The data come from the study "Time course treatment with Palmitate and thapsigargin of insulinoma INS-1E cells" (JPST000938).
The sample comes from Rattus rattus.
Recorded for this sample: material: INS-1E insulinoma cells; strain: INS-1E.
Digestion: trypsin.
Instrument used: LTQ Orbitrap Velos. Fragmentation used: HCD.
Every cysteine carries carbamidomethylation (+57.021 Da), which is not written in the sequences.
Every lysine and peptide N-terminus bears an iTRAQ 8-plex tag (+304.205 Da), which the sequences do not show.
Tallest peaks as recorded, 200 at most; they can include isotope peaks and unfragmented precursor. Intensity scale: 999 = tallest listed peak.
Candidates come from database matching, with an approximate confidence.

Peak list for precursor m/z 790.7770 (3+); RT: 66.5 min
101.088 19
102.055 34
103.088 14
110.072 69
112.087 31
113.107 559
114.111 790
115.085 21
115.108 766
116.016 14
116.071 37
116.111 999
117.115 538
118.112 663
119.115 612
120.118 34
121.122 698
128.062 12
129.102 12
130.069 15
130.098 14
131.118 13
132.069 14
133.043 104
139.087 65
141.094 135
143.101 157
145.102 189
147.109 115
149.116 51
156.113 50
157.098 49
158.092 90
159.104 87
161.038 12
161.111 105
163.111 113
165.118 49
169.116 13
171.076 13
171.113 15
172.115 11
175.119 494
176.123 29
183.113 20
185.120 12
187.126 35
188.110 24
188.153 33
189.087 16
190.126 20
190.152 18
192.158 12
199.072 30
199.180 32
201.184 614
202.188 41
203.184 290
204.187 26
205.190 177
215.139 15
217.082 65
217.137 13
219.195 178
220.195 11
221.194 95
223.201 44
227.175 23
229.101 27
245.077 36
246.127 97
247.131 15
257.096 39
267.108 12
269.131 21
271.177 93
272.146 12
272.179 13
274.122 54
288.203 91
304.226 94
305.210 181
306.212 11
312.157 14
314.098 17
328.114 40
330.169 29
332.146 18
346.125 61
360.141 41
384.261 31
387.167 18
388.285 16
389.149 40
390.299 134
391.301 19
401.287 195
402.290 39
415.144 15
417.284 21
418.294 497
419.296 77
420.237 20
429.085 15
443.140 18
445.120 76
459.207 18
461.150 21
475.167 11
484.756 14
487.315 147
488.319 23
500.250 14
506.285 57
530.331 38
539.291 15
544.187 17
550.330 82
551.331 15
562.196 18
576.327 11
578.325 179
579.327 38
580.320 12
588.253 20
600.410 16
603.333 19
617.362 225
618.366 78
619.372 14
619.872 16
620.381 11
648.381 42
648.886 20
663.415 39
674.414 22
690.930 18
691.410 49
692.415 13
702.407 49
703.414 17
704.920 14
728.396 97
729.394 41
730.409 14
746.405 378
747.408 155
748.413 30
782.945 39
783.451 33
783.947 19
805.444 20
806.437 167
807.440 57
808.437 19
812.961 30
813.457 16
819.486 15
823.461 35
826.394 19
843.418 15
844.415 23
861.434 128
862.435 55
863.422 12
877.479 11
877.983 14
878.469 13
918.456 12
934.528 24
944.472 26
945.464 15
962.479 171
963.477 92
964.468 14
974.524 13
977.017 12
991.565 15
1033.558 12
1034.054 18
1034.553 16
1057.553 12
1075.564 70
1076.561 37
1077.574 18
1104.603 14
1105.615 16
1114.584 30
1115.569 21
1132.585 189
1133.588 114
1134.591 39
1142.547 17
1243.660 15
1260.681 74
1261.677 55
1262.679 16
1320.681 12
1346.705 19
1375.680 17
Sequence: ICIDKGLTDESEILR
Probability: 0.99
PTMs: only the fixed ones; Share of listed intensity explained: 72%; Cleavages seen: 14 of 14; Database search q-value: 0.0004; Source protein: HID1 domain containing (Hid1, D4A0C3); Position in protein: 711-725
Matched peaks: 175.12 [y1] | 288.20 [y2] | 401.29 [y3] | 530.33 [y4] | 617.36 [y5] | 746.41 [y6] | 861.43 [y7] | 962.48 [y8] | 1075.56 [y9] | 1132.59 [y10] | 782.95 [y11++] | 977.02 [y14++] | 418.29 [b1] | 578.33 [b2] | 691.41 [b3] | 806.44 [b4] | 619.87 [b5++] | 648.38 [b6++] | 704.92 [b7++] | 812.96 [b9++] | 877.48 [b10++] | 158.09 [y1-NH3] | 271.18 [y2-NH3] | 384.26 [y3-NH3] | 728.40 [y6-H2O] | 843.42 [y7-H2O] | 944.47 [y8-H2O] | 1057.55 [y9-H2O] | 1114.58 [y10-H2O] | 1033.56 [b13-NH3++] | 390.30 [a1] | 550.33 [a2] | 663.42 [a3] | 171.11 [int. GL] | 189.09 [int. TD-CO] | 199.07 [int. TD-H2O] | 199.18 [int. IL-CO] | 215.14 [int. LT] | 217.08 [int. TD] | 227.18 [int. IL] | 245.08 [int. DE] | 246.13 [int. CI-CO] | 274.12 [int. CI] | 312.16 [int. LTD-H2O] | 328.11 [int. TDE-H2O] | 330.17 [int. LTD] | 346.13 [int. TDE] | 389.15 [int. CID] | 459.21 [int. LTDE] | 461.15 [int. DESE] | 102.06 [immonium E] | 112.09 [immonium R-NH3] | 133.04 [immonium C(cam)] | 305.21 [intact tag] | 113.11 [tag reporter] | 114.11 [tag reporter] | 115.11 [tag reporter] | 116.11 [tag reporter] | 117.12 [tag reporter] | 118.11 [tag reporter] | 119.12 [tag reporter] | 120.12 [tag reporter] | 121.12 [tag reporter] | 176.12 [y1 13C] | 247.13 [int. CI-CO 13C] | 272.18 [y2-NH3 13C] | 306.21 [intact tag 13C] | 391.30 [a1 13C] | 402.29 [y3 13C] | 419.30 [b1 13C] | 551.33 [a2 13C] | 579.33 [b2 13C] | 618.37 [y5 13C] | 619.37 [y5 13C2] | 620.38 [b5++ 13C] | 648.89 [b6++ 13C] | 692.42 [b3 13C] | 729.39 [y6-H2O 13C] | 730.41 [y6-H2O 13C2] | 747.41 [y6 13C] | 748.41 [y6 13C2] | 783.45 [y11++ 13C] | 783.95 [y11++ 13C2] | 807.44 [b4 13C] | 808.44 [b4 13C2] | 813.46 [b9++ 13C] | 862.44 [y7 13C] | 877.98 [b10++ 13C] | 945.46 [y8-H2O 13C] | 963.48 [y8 13C] | 964.47 [y8 13C2] | 1034.05 [b13-NH3++ 13C] | 1034.55 [b13-NH3++ 13C2] | 1076.56 [y9 13C] | 1077.57 [y9 13C2] | 1115.57 [y10-H2O 13C] | 1133.59 [y10 13C] | 1134.59 [y10 13C2]